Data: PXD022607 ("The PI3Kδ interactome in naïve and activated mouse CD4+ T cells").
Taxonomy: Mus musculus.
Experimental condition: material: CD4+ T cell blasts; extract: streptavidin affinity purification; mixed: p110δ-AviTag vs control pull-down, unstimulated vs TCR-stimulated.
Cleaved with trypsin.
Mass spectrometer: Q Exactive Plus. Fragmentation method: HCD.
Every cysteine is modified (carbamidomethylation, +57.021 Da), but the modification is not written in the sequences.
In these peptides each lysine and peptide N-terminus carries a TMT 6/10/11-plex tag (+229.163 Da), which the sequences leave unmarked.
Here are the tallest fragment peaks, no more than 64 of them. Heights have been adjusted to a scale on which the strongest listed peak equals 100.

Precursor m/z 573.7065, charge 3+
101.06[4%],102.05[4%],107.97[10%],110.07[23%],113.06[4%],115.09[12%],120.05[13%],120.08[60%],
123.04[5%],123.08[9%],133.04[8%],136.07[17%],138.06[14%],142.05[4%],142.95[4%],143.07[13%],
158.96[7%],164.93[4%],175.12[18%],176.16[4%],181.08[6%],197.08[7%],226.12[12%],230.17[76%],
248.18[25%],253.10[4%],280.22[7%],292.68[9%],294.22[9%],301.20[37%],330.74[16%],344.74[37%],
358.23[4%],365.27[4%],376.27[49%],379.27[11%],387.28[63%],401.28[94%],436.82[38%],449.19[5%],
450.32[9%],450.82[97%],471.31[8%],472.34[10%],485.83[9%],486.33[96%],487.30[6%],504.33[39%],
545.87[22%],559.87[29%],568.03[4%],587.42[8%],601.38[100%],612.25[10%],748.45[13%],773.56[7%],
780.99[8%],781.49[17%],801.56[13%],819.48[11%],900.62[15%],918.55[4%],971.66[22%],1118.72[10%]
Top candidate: KTLVAFPQK
Reliability: 99%
PTMs: only the fixed ones; Calculated monoisotopic mass: 1718.1063 Da; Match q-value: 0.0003; Species: Mus musculus; Precursor neutral mass: 1718.098 Da
Fragment matches: 376.27 (y1 +K), 504.33 (y2 +Q), 601.38 (y3 +P), 301.20 (y3^2), 748.45 (y4 +F), 819.48 (y5 +A), 918.55 (y6 +V), 587.42 (b1 +K), 294.22 (b1^2), 344.74 (b2^2 +T), 801.56 (b3 +L), 401.28 (b3^2), 900.62 (b4 +V), 450.82 (b4^2), 971.66 (b5 +A), 486.33 (b5^2), 1118.72 (b6 +F), 559.87 (b6^2), 487.30 (y2-NH3), 292.68 (y3-NH3^2), 773.56 (a3), 568.03 (precursor-NH3^3), 226.12 (internal-PQ), 120.08 (Imm-F), 230.17 (tag ion)